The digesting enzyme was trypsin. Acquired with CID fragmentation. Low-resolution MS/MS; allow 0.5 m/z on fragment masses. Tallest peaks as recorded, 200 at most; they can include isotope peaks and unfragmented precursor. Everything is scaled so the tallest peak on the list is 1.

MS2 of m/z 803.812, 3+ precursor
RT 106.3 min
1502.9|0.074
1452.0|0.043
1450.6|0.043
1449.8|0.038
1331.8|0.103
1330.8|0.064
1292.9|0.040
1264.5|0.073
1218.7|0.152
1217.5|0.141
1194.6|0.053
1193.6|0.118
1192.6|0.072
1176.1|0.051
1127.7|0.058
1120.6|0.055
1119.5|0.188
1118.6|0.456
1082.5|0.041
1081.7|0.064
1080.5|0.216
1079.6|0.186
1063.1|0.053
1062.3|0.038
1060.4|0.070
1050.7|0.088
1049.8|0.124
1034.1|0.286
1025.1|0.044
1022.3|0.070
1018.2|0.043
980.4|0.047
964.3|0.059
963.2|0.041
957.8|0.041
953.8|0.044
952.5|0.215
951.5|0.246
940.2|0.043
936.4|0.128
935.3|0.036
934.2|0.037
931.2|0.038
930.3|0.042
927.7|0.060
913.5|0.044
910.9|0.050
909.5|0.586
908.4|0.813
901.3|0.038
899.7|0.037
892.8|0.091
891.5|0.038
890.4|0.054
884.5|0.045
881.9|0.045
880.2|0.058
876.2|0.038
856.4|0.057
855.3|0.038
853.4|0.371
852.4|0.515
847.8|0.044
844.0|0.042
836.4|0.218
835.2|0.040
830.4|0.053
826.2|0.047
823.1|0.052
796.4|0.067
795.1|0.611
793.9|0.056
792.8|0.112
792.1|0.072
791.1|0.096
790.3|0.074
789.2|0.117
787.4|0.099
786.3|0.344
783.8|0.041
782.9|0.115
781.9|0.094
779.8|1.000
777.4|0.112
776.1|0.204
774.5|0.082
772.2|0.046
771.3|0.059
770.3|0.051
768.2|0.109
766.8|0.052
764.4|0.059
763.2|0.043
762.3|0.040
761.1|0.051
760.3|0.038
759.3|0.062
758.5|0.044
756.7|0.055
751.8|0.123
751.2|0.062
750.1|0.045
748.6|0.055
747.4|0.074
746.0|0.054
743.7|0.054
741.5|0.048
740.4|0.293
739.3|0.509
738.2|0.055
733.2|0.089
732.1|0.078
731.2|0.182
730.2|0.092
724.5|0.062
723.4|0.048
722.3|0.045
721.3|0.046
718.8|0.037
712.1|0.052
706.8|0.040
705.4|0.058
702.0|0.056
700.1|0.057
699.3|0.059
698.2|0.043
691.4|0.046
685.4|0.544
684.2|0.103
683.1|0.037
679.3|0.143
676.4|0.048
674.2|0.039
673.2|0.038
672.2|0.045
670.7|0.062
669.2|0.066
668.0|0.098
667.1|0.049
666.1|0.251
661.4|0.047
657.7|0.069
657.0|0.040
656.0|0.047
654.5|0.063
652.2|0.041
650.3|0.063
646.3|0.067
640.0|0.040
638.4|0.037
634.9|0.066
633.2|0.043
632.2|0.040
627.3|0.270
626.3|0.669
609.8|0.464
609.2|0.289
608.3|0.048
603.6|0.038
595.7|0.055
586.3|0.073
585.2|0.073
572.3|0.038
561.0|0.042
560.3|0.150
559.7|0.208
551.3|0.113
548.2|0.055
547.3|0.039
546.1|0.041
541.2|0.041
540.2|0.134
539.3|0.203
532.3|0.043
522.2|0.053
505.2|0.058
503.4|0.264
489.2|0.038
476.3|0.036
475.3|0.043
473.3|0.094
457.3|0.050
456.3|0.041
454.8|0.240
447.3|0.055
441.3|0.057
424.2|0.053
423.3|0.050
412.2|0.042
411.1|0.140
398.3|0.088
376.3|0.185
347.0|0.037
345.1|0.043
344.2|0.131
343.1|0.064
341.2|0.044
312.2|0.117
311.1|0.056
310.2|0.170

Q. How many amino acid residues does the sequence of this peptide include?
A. It has 19 residues.

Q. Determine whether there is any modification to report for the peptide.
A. Yes. On the peptide: a TMT 6/10/11-plex tag on the N-terminus.

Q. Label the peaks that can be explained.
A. 779.8 b12 2+, 908.4 b6, 626.3 y5, 909.5 b6 isotope, 852.4 y7, 739.3 y6, 609.8 b9 2+, 1118.6 b8 or b18 2+, 740.4 y6 isotope, 1034.1 y18 2+, 627.3 y5 isotope, 666.1 b10 2+, 951.5 y8, 454.8 b6 2+, 836.4 b13 2+, 539.3 y4, 1079.6 y9, 1217.5 b9, 411.1 y3, 344.2 b1, 936.4 y16 2+ or b15 2+, 1049.8 b17 2+, 751.8 y13 2+, 312.2 y2, 777.4 b5-H2O, 398.3 y10 3+ or b5 2+, 1192.6 y10, 1330.8 b10, 412.2 y3 isotope

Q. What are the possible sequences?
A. [TMT6plex]-NPPEQLPIVLQVLLSQVHR (firm)

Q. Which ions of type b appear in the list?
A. b1, b6, b9, b10, b12, b13 and b17.

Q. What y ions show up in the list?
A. y2, y3, y4, y5, y6, y7, y8, y9, y10, y13 and y18.

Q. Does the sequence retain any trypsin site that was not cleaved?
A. Zero.